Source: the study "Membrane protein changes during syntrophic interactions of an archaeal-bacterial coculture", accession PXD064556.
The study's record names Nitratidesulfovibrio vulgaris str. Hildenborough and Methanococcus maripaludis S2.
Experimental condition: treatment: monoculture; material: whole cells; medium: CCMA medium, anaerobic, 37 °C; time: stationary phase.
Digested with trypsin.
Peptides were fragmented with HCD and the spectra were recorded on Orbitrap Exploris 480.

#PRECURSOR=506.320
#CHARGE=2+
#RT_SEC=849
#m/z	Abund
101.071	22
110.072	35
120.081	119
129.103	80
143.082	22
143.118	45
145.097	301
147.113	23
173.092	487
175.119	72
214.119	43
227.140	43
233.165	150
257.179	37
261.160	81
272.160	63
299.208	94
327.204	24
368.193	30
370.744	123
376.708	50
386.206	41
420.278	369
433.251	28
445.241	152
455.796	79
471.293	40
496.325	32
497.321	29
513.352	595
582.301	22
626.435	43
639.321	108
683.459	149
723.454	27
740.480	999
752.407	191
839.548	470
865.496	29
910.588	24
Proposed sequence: TAVGGIPIKR
Confidence: firm, 99%
Other contenders: none found
Modifications: none; Elemental formula: C45H82N14O12; Calculated monoisotopic mass: 1010.6237 Da; Explained intensity: 74%; Backbone bonds with an ion: 7 of 9; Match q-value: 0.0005; Protein match: Malate dehydrogenase (mdh, Q6LZI3); Protein positions: 189-198; Precursor neutral mass: 1010.625 Da; Specificity: one end was not made by the enzyme
Annotated peaks: 740.48 [y7], 513.35 [y4], 173.09 [b2], 839.55 [y8], 420.28 [y8(2+)], 145.10 [a2], 683.46 [y6], 370.74 [y7(2+)], 455.80 [y9(2+)], 175.12 [y1], 272.16 [b3], 626.44 [y5], 214.12 [int. VGG], 386.21 [b5], 496.33 [y4-NH3], 368.19 [b5-H2O], 723.45 [y7-NH3], 327.20 [int. VGGI], 910.59 [y9]